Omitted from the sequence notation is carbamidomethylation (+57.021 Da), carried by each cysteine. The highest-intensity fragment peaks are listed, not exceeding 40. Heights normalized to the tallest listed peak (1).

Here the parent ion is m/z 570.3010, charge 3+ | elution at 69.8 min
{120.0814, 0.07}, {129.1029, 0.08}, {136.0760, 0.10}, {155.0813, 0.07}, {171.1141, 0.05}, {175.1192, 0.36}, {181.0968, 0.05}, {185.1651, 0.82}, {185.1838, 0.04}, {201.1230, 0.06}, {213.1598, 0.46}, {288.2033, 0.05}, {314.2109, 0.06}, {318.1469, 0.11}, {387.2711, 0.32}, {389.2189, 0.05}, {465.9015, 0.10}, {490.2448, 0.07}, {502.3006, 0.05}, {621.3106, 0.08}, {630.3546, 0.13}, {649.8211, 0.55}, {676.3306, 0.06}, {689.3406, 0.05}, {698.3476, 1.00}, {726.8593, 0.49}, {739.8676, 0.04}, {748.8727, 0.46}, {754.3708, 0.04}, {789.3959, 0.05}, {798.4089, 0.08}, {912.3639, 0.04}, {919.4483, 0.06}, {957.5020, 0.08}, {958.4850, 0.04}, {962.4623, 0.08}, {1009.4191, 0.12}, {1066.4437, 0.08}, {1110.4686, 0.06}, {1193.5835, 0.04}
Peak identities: y1 175.1192 | y2 288.2033 | y3 387.2711 | y4 502.3006 | y5 630.3546 | y8^2+ 490.2448 | y10^2+ 621.3106 | y11^2+ 649.8211 | y12^2+ 698.3476 | y12^3+ 465.9015 | y13^2+ 748.8727 | y14^2+ 798.4089 | b2 213.1598 | b3 314.2109 | y8-NH3 962.4623 | y12-H2O^2+ 689.3406 | y13-H2O^2+ 739.8676 | y14-H2O^2+ 789.3959 | a2 185.1651 | internal PG 155.0813 | internal VT 201.1230 | internal PGY 318.1469 | immonium Y 136.0760
Putative peptide: LVTPGYVPTEQDVLR plus a sodium ion in place of a proton (+21.982 Da), site not determined
Conf.: 90%

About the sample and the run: The study's record names Bos taurus and Mus musculus. Experimental condition: material: retina serial section; section number: 1. Digestion enzyme: trypsin. MS2 spectra: HCD, acquired on Q Exactive HF.